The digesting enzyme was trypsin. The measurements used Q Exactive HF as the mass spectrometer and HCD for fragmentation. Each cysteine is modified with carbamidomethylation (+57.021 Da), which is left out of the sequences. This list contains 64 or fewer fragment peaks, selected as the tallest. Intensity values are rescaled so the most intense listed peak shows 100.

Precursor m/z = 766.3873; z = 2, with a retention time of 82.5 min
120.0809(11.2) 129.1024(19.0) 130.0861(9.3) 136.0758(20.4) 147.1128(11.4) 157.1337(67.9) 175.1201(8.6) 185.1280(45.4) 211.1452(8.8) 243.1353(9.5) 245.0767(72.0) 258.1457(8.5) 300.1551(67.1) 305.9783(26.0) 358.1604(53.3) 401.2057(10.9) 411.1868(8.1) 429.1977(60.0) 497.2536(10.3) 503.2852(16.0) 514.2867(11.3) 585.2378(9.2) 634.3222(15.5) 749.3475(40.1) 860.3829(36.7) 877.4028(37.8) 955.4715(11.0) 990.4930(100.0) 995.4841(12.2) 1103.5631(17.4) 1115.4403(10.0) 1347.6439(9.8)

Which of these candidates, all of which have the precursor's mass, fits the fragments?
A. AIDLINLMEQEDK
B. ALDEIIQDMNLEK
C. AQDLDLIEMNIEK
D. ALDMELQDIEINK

Answer: B (ALDEIIQDMNLEK).

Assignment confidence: firm
Peak assignments: 147.1128 (y1+), 503.2852 (y4+), 634.3222 (y5+), 749.3475 (y6+), 877.4028 (y7+), 990.4930 (y8+), 1347.6439 (y11+), 185.1280 (b2+), 300.1551 (b3+), 429.1977 (b4+), 129.1024 (y1-H2O+), 130.0861 (y1-NH3+), 258.1457 (y2-H2O+), 860.3829 (y7-NH3+), 411.1868 (b4-H2O+), 157.1337 (a2+), 401.2057 (a4+), 243.1353 (int(EI)), 245.0767 (int(DE)), 358.1604 (int(LDE))